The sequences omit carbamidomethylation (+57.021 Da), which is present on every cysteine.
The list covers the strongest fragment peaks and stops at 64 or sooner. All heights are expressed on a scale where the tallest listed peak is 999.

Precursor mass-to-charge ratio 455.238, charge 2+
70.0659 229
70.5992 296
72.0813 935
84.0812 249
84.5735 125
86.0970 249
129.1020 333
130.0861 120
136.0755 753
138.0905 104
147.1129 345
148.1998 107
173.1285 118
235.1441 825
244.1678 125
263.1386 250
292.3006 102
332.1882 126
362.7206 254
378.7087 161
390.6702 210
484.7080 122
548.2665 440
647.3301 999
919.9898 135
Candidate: VYVSEGQK 0.98
Formula: C40H64N10O14
Matched intensity: 70%
Measured neutral mass: 908.461 Da
Peak labels: V immonium = 72.0813, K-NH3 immonium = 84.0812, y_1-H2O = 129.1020, y_1-NH3 = 130.0861, Y immonium = 136.0755, y_1 = 147.1129, a_2 = 235.1441, b_2 = 263.1386, y_3 = 332.1882, y_5 = 548.2665, y_6 = 647.3301

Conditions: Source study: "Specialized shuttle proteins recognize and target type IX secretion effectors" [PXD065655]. In terms of species, the sample is from Flavobacterium johnsoniae. Sample details: strain: CJ1827 (streptomycin-resistant derivative of ATCC 17061); material: cell lysate; medium: Casitone Yeast Extract (CYE); extract: anti-GFP co-immunoprecipitation after DSSO cross-linking. Protease: trypsin. Spectrometer: Q Exactive Plus. Fragment peaks have been charge-reduced to 1+ wherever their charge could be determined.